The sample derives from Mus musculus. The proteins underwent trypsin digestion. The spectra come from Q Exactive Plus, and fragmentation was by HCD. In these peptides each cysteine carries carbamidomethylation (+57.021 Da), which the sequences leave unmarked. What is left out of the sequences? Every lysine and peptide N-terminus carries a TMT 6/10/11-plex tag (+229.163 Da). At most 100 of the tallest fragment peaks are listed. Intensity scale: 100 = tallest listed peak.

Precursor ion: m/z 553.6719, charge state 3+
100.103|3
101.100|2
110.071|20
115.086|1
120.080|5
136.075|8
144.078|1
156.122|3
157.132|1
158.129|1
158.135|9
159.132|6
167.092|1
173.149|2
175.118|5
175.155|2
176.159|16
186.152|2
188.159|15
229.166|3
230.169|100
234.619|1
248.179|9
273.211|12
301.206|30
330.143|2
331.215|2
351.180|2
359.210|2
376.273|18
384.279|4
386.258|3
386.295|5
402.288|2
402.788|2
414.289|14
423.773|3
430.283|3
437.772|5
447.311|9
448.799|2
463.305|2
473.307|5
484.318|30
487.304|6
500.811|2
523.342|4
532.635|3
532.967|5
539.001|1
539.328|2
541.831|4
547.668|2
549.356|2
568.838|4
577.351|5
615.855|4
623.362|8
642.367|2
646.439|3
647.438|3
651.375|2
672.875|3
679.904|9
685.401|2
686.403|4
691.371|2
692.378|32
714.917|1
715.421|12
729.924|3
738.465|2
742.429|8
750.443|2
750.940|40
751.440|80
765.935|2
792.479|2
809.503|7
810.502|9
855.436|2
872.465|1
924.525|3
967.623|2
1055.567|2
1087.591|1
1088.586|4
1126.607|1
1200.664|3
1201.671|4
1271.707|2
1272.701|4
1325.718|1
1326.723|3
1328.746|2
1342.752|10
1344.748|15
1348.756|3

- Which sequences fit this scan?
  ALYDYKAK
Est. probability: 99%
Other contenders: none in contention

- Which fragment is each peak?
  230.169 = tag ion; 692.378 = b4; 301.206 = b1; 484.318 = y4 2+; 376.273 = y1; 414.289 = b2; 273.211 = a1; 679.904 = y7 2+; 447.311 = y2; 136.075 = immonium Y; 623.362 = y6 2+; 577.351 = b3; 386.295 = a2; 541.831 = y5 2+; 430.283 = y2-NH3; 549.356 = a3; 547.668 = precursor-H2O 3+; 855.436 = b5; 402.788 = y3 2+; 967.623 = y4; 642.367 = b7 2+

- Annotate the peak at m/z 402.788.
  The peak at m/z 402.788 is assigned to y3 2+, which represents the last 3 residues (KAK), charge 2+.

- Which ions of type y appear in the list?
  y1, y2, y3, y4, y5, y6 and y7.

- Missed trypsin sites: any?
  The sequence shows 1: after K6.

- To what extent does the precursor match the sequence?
  The calculated m/z is 553.6743, so the error is -4.4 ppm.